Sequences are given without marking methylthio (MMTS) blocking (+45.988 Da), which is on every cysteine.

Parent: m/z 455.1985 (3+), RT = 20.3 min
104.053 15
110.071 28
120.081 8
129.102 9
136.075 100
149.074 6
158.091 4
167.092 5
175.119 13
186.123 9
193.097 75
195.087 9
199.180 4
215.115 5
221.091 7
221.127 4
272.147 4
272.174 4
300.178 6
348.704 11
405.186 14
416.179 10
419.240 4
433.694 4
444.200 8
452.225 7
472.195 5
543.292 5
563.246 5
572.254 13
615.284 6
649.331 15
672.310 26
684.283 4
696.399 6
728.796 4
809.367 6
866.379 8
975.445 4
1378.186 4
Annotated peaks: imm. H 110.071, imm. Y 136.075, y1-NH3 158.091, internal-GH-CO 167.092, y1 175.119, a2 193.097, internal-GH 195.087, y2-NH3 215.115, b2 221.091, y7 2+ 405.186, y8 2+ 433.694, y4 452.225, y11 2+ 572.254, y5 615.284, y6 672.310, y7 809.367, y8 866.379
Top candidate: GYGGYGHGYGYGR (near certain)
Modified residues: none
Calculated mass: 1362.5741 Da
Intensity explained: 69%
Bonds covered: 7 of 12
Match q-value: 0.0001
Protein match: Neuropeptide-like protein 31 (LOC103512844, A0A1S3D757)
Order not shown by the fragments: G1-Y2, G3-Y5, G10-G12

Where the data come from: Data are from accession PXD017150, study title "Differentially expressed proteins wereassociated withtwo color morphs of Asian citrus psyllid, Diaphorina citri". The sample originates from Diaphorina citri. Digest: trypsin. The spectra were recorded on Q Exactive.